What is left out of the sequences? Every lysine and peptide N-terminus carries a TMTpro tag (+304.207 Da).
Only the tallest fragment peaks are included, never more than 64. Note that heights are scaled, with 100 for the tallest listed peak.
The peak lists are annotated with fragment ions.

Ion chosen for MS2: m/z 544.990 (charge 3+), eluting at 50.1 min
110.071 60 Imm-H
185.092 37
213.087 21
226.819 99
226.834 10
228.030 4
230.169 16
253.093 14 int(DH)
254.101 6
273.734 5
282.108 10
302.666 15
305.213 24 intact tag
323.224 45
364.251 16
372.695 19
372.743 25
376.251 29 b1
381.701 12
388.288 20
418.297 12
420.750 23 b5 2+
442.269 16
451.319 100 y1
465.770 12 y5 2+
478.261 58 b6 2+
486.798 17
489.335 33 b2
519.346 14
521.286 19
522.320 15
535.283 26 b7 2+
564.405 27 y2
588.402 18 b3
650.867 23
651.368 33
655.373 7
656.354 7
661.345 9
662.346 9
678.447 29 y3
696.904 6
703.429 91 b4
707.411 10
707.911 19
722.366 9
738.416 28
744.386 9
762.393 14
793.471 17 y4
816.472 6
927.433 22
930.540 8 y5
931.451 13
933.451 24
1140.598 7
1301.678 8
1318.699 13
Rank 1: ALVDHDNIK (prob. 99%)
PTMs: only the fixed ones | Elemental formula: C60[13C]14H123N15[15N]4O21 | Calculated mass: 1631.9492 Da | Share of listed intensity explained: 44% | Bond coverage: 8 of 8 | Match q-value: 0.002 | Specificity: one end was not made by the enzyme | Order not fixed by the main ion series: none

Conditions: Protease: trypsin. The measurements were made on Orbitrap Fusion Lumos.